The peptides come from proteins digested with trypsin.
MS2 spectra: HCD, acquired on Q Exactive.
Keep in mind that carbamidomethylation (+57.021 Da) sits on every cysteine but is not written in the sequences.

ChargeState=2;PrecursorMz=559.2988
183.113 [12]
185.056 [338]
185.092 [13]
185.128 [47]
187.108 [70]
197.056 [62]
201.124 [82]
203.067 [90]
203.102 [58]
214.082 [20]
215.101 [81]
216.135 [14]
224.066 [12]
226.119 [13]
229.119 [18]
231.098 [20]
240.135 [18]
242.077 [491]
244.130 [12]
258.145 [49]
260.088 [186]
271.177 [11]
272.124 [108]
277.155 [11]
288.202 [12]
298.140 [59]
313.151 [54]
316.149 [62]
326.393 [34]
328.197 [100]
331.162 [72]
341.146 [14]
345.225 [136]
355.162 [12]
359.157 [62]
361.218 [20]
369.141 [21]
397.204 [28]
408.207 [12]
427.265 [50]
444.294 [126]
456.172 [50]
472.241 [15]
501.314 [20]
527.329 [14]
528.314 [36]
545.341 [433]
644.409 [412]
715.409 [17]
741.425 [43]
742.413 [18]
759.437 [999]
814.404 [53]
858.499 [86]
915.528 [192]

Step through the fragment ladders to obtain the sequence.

Neutral precursor mass: 1116.583 Da, from m/z 559.2988 at charge 2+.

y series | from C-terminus | start H2O + H+ (19.018):
y2 288.202: +269.184 = possibly L/I + R (order not shown)
y3 345.225: +57.023 = G
y4 444.294: +99.069 = V
y5 545.341: +101.047 = T
y6 644.409: +99.068 = V
y7 759.437: +115.028 = D
y8 858.499: +99.062 = V
y9 915.528: +57.029 = G
Last y -> MH+ (whole peptide): 202.06 = possibly A + M, or D + S (order not shown)

b series from the N-terminal end, starting value H+ (1.007):
b2 203.067: +202.060 = possibly A + M, or D + S (order not shown)
b3 260.088: +57.021 = G
b4 359.157: +99.069 = V

From these steps alone: <202.060>GVDVTVG<269.184>.

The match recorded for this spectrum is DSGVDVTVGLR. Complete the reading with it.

Gap 202.060 -> DS (202.059)
Gap 269.184 -> LR (269.185)
Its calculated mass is 1116.578 Da, and the precursor gives 1116.583.

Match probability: 99%
Peaks accounted for:
288.202  y2
345.225  y3
444.294  y4
545.341  y5
644.409  y6
759.437  y7
858.499  y8
915.528  y9
203.067  b2
260.088  b3
359.157  b4
271.177  y2-NH3
328.197  y3-NH3
427.265  y4-NH3
527.329  y5-H2O
528.314  y5-NH3
741.425  y7-H2O
742.413  y7-NH3
185.056  b2-H2O
242.077  b3-H2O
341.146  b4-H2O
456.172  b5-H2O
331.162  a4
183.113  int VT-H2O
187.108  int VD-CO
201.124  int VT
215.101  int VD
226.119  int SGV-H2O
240.135  int TVG-H2O
244.130  int SGV
258.145  int TVG
272.124  int GVD
298.140  int DVT-H2O
316.149  int DVT